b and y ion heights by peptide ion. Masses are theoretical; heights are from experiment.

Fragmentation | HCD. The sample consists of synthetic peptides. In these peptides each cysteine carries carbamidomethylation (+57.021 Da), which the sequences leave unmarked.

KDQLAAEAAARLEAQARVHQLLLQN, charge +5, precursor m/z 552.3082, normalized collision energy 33
133.061  94% <y1+> | 243.140  1% <b4++> | 244.129  7% <b2+> | 261.119  2% <y2+> | 278.658  1% <b5++> |
372.188  6% <b3+> | 414.217  1% <b8++> | 485.272  10% <b4+> | 556.309  8% <b5+> | 563.304  3% <b11++> |
598.659  1% <b17+++> | 627.346  5% <b6+> | 631.682  2% <b18+++> | 668.048  3% <y18+++> | 677.368  73% <b19+++> |
684.367  4% <b13++> | 711.063  6% <y19+++> | 720.054  100% <b20+++> | 756.389  4% <b7+> | 757.749  86% <b21+++> |
758.421  66% <y21+++> | 795.443  49% <b22+++> | 796.115  36% <y22+++> | 833.138  7% <b23+++> | 1015.548  4% <b19++>

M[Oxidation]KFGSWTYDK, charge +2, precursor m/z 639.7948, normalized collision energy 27
147.113  15% <y1+> | 262.140  19% <y2+> | 276.138  43% <b2+> | 423.206  26% <b3+> | 425.203  14% <y3+> |
427.697  1% <b7++> | 480.228  3% <b4+> | 502.230  1% <y8++> | 526.251  13% <y4+> | 566.277  8% <y9++> |
567.260  4% <b5+> | 712.330  7% <y5+> | 753.339  4% <b6+> | 799.362  9% <y6+> | 854.387  5% <b7+> |
856.384  57% <y7+> | 1003.452  100% <y8+> | 1017.450  4% <b8+> | 1131.547  7% <y9+> | 1132.477  11% <b9+>

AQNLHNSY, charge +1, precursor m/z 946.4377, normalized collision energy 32
200.103  32% <b2+> | 314.146  74% <b3+> | 427.230  27% <b4+> | 520.215  100% <y4+> | 564.289  76% <b5+> |
633.299  21% <y5+> | 678.332  50% <b6+> | 747.342  13% <y6+> | 765.364  22% <b7+>

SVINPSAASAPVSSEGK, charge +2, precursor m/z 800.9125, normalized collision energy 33
147.113  31% <y1+> | 187.108  60% <b2+> | 204.134  19% <y2+> | 300.192  28% <b3+> | 414.235  12% <b4+> |
420.209  11% <y4+> | 507.241  25% <y5+> | 594.299  78% <y13++> | 703.362  100% <y7+> | 757.396  52% <y16++> |
774.399  23% <y8+> | 861.431  43% <y9+> | 932.468  56% <y10+> | 1003.505  39% <y11+> | 1090.537  27% <y12+> |
1187.590  92% <y13+> | 1301.633  26% <y14+>

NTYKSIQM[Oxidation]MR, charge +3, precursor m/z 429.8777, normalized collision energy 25
175.119  39% <y1+> | 216.098  25% <b2+> | 227.101  7% <y3++> | 291.130  7% <y4++> | 453.195  89% <y3+> |
455.236  42% <y7++> | 536.768  100% <y8++> | 581.253  62% <y4+> | 587.291  50% <y9++> | 781.370  49% <y6+>

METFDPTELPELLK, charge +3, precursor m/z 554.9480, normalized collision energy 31
147.113  31% <y1+> | 260.197  13% <y2+> | 261.090  62% <b2+> | 300.192  12% <y5++> | 356.734  3% <y6++> |
362.138  8% <b3+> | 373.281  14% <y3+> | 502.324  5% <y4+> | 520.305  3% <y9++> | 599.376  100% <y5+> |
624.233  6% <b5+> | 712.460  34% <y6+> | 841.503  16% <y7+> | 1039.603  4% <y9+>

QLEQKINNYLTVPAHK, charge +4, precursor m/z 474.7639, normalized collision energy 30
147.113  6% <y1+> | 218.131  1% <y6+++> | 226.634  22% <y4++> | 242.150  4% <b2+> | 276.169  1% <y5++> |
284.172  19% <y2+> | 326.692  1% <y6++> | 355.209  8% <y3+> | 371.193  3% <b3+> | 386.208  1% <y10+++> |
452.262  100% <y4+> | 484.762  7% <b8++> | 499.251  2% <b4+> | 551.330  9% <y5+> | 552.302  6% <y14+++> |
566.293  6% <b9++> | 622.835  1% <b10++> | 627.346  1% <b5+> | 652.378  22% <y6+> | 673.359  2% <b11++> |
765.462  6% <y7+> | 854.473  1% <b7+> | 968.516  1% <b8+> | 1131.579  1% <b9+>

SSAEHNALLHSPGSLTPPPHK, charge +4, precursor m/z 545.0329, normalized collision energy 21
147.113  4% <y1+> | 288.169  52% <y5++> | 338.692  15% <y6++> | 381.224  4% <y3+> | 418.891  2% <y12+++> |
463.557  3% <b14+++> | 478.277  16% <y4+> | 530.762  5% <b10++> | 534.934  55% <b16+++> | 559.304  4% <y11++> |
574.278  3% <b11++> | 575.330  100% <y5+> | 627.833  4% <y12++> | 644.674  2% <y18+++> | 651.315  3% <b13++> |
668.353  4% <y19+++> | 676.378  10% <y6+> | 677.673  3% <b20+++> | 694.831  39% <b14++> | 751.373  60% <b15++> |
801.897  27% <b16++> | 923.458  2% <b9+>

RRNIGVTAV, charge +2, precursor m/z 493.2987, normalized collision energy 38
118.086  66% <y1+> | 189.123  85% <y2+> | 270.672  8% <b4++> | 290.171  17% <y3+> | 299.183  63% <b5++> |
313.210  12% <b2+> | 348.717  39% <b6++> | 399.241  100% <b7++> | 427.252  10% <b3+> | 434.759  67% <b8++> |
597.358  21% <b5+> | 673.388  3% <y7+> | 696.426  19% <b6+> | 797.474  5% <b7+> | 829.489  6% <y8+> |
868.511  6% <b8+>

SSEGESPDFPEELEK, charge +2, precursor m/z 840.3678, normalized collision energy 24
147.113  5% <y1+> | 175.071  6% <b2+> | 276.155  7% <y2+> | 304.114  6% <b3+> | 361.135  7% <b4+> |
389.239  7% <y3+> | 490.178  19% <b5+> | 518.282  4% <y4+> | 552.266  8% <y9++> | 577.210  22% <b6+> |
595.782  8% <y10++> | 647.325  2% <y5+> | 660.304  1% <y11++> | 674.263  1% <b7+> | 688.814  2% <y12++> |
744.377  47% <y6+> | 753.336  12% <y13++> | 789.290  3% <b8+> | 796.852  2% <y14++> | 891.446  13% <y7+> |
936.358  15% <b9+> | 1006.473  6% <y8+> | 1033.411  1% <b10+> | 1103.526  100% <y9+> | 1162.453  1% <b11+> |
1190.558  57% <y10+> | 1291.496  2% <b12+> | 1319.600  7% <y11+> | 1376.622  16% <y12+> | 1404.580  2% <b13+> |
1505.664  2% <y13+> | 1533.623  2% <b14+>

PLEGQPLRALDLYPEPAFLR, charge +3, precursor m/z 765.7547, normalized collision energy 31
175.119  5% <y1+> | 211.144  30% <b2+> | 288.203  1% <y2+> | 302.184  9% <y5++> | 340.187  18% <b3+> |
397.208  5% <b4+> | 415.232  30% <y7++> | 435.271  2% <y3+> | 446.256  3% <b8++> | 481.775  7% <b9++> |
496.764  7% <y8++> | 506.309  2% <y4+> | 525.267  12% <b5+> | 538.317  5% <b10++> | 595.830  61% <b11++> |
603.361  56% <y5+> | 622.320  1% <b6+> | 652.372  25% <b12++> | 732.404  8% <y6+> | 733.904  7% <b13++> |
735.404  1% <b7+> | 780.930  1% <y13++> | 782.430  1% <b14++> | 829.457  100% <y7+> | 837.472  1% <y14++> |
846.951  1% <b15++> | 885.999  31% <y15++> | 891.505  1% <b8+> | 950.028  4% <y16++> | 962.542  2% <b9+> |
978.539  25% <y17++> | 992.520  9% <y8+> | 1043.060  49% <y18++> | 1075.626  2% <b10+> | 1099.602  19% <y19++> |
1105.604  10% <y9+> | 1190.653  11% <b11+> | 1220.631  4% <y10+> | 1303.737  11% <b12+> | 1333.715  1% <y11+> |
1404.752  1% <y12+> | 1466.800  10% <b13+> | 1692.896  1% <b15+>

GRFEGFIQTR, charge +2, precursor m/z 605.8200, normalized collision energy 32
175.119  47% <y1+> | 214.130  21% <b2+> | 276.167  12% <y2+> | 347.669  3% <b6++> | 361.198  5% <b3+> |
361.203  5% <y6++> | 404.225  15% <y3+> | 490.241  31% <b4+> | 499.259  3% <y8++> | 517.309  17% <y4+> |
547.262  7% <b5+> | 577.309  7% <y9++> | 664.378  13% <y5+> | 694.331  52% <b6+> | 721.399  100% <y6+> |
807.415  54% <b7+> | 850.442  47% <y7+> | 935.473  35% <b8+> | 997.510  93% <y8+> | 1036.521  16% <b9+>